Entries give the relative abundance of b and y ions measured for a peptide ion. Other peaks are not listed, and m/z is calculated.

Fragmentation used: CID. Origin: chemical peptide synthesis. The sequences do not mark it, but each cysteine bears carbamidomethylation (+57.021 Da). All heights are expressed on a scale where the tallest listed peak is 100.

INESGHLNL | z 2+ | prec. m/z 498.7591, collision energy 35
    228.134  23 b(2)
    246.145  4 y(2)
    357.177  12 b(3)
    359.229  3 y(3)
    376.190  2 b(7)(2+)
    385.196  4 y(7)(2+)
    433.212  31 b(8)(2+)
    442.217  100 y(8)(2+)
    444.209  3 b(4)
    553.309  10 y(5)
    638.289  6 b(6)
    640.341  29 y(6)
    751.373  13 b(7)
    769.384  46 y(7)
    865.416  8 b(8)
    883.427  15 y(8)

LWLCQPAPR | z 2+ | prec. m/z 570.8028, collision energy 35
    272.172  21 y(2)
    300.171  43 b(2)
    343.209  3 y(3)
    413.255  11 b(3)
    421.221  6 y(7)(2+)
    440.262  36 y(4)
    514.261  17 y(8)(2+)
    701.344  16 b(5)
    728.351  48 y(6)
    798.397  2 b(6)
    841.435  100 y(7)
    869.434  9 b(7)
    1027.514  1 y(8)

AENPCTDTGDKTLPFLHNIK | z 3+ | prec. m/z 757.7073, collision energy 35
    315.130  5 b(3)
    374.240  1 y(3)
    434.756  15 y(7)(2+)
    491.298  2 y(8)(2+)
    511.299  3 y(4)
    541.821  1 y(9)(2+)
    572.213  2 b(5)
    605.869  5 y(10)(2+)
    624.383  4 y(5)
    645.767  3 b(12)(2+)
    663.382  1 y(11)(2+)
    673.261  2 b(6)
    691.893  73 y(12)(2+)
    702.309  19 b(13)(2+)
    742.417  8 y(13)(2+)
    771.451  3 y(6)
    788.288  2 b(7)
    799.930  2 y(14)(2+)
    850.454  6 y(15)(2+)
    868.504  40 y(7)
    930.470  4 y(16)(2+)
    946.357  1 b(9)
    949.441  1 b(17)(2+)
    978.996  100 y(17)(2+)
    981.588  5 y(8)
    1006.463  3 b(18)(2+)
    1036.017  32 y(18)(2+)
    1061.384  1 b(10)
    1063.005  2 b(19)(2+)
    1100.539  1 y(19)(2+)
    1403.611  3 b(13)

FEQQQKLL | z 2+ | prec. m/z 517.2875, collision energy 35
    245.186  14 y(2)
    277.118  15 b(2)
    373.281  13 y(3)
    379.232  8 y(6)(2+)
    395.198  22 b(6)(2+)
    405.177  6 b(3)
    443.753  9 y(7)(2+)
    451.740  100 b(7)(2+)
    501.340  7 y(4)
    533.235  5 b(4)
    629.398  8 y(5)
    661.294  17 b(5)
    757.457  21 y(6)
    789.389  36 b(6)
    886.499  2 y(7)
    902.473  23 b(7)

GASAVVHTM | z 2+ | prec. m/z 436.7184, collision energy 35
    150.058  13 y(1)
    216.098  9 b(3)
    251.106  35 y(2)
    287.135  13 b(4)
    362.193  26 b(8)(2+)
    372.689  52 y(7)(2+)
    386.203  65 b(5)
    388.165  30 y(3)
    408.208  22 y(8)(2+)
    485.272  26 b(6)
    487.233  100 y(4)
    586.302  43 y(5)
    622.331  39 b(7)
    657.339  13 y(6)
    723.378  13 b(8)
    744.371  26 y(7)

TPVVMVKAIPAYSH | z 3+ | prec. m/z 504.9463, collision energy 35
    156.077  4 y(1)
    199.108  5 b(2)
    243.109  3 y(2)
    287.635  38 y(5)(2+)
    298.176  8 b(3)
    344.177  3 y(6)(2+)
    378.228  2 b(7)(2+)
    397.245  6 b(4)
    406.172  8 y(3)
    413.746  7 b(8)(2+)
    443.743  4 y(8)(2+)
    470.288  38 b(9)(2+)
    477.209  11 y(4)
    493.277  10 y(9)(2+)
    528.285  5 b(5)
    558.797  25 y(10)(2+)
    574.262  100 y(5)
    608.331  37 y(11)(2+)
    627.353  12 b(6)
    635.865  2 b(12)(2+)
    657.866  25 y(12)(2+)
    679.381  4 b(13)(2+)
    687.346  3 y(6)
    706.392  11 y(13)(2+)
    755.448  5 b(7)
    758.383  6 y(7)
    826.486  15 b(8)
    939.570  12 b(9)

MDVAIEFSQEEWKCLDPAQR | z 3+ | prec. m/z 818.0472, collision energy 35
    247.075  4 b(2)
    346.143  8 b(3)
    417.180  9 b(4)
    430.208  1 y(7)(2+)
    471.267  30 y(4)
    494.256  5 y(8)(2+)
    530.264  12 b(5)
    586.294  22 y(5)
    587.295  15 y(9)(2+)
    651.817  7 y(10)(2+)
    659.307  10 b(6)
    699.378  8 y(6)
    716.338  10 y(11)(2+)
    780.367  22 y(12)(2+)
    797.366  17 b(13)(2+)
    806.375  18 b(7)
    859.409  10 y(7)
    877.382  10 b(14)(2+)
    893.407  3 b(8)
    897.417  44 y(14)(2+)
    933.924  24 b(15)(2+)
    961.939  100 y(15)(2+)
    987.504  3 y(8)
    991.437  28 b(16)(2+)
    1018.481  54 y(16)(2+)
    1021.466  4 b(9)
    1039.964  3 b(17)(2+)
    1053.999  49 y(17)(2+)
    1075.482  1 b(18)(2+)
    1103.533  26 y(18)(2+)
    1139.511  3 b(19)(2+)
    1150.509  3 b(10)
    1161.047  9 y(19)(2+)
    1173.583  2 y(9)
    1279.551  2 b(11)
    1302.626  1 y(10)
    1465.630  3 b(12)
    1593.725  1 b(13)